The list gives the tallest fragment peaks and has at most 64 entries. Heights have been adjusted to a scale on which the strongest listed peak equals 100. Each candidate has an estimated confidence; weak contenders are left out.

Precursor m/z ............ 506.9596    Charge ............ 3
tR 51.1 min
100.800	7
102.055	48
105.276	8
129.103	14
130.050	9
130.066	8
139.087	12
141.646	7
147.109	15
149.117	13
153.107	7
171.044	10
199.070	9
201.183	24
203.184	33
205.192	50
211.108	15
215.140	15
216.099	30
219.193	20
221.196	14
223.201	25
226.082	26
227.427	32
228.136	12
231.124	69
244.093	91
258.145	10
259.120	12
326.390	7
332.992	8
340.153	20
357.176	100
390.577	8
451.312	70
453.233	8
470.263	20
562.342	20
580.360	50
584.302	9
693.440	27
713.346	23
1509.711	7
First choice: NELLNEILEK[+304.2054] 0.99
Mods: an iTRAQ 8-plex tag on K10
Molecular formula: C60[13C]7H115N16[15N]O22
Intensity explained: 54%
Bond coverage: 8 of 9
Peak identities:
357.176 b3
244.093 b2
451.312 y1
580.360 y2
102.055 imm(E)
216.099 a2
693.440 y3
226.082 b2-H2O
713.346 b6
470.263 b4
340.153 b3-NH3
562.342 y2-H2O
228.136 int. LN
584.302 b5
453.233 b4-NH3

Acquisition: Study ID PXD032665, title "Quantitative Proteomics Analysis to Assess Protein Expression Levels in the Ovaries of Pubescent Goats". Biological source: Capra hircus. Conditions of this sample: strain: Anhui white goat; material: ovary; itraq mix: prepubertal and pubertal ovaries. Digested with trypsin. Measured on Q Exactive HF.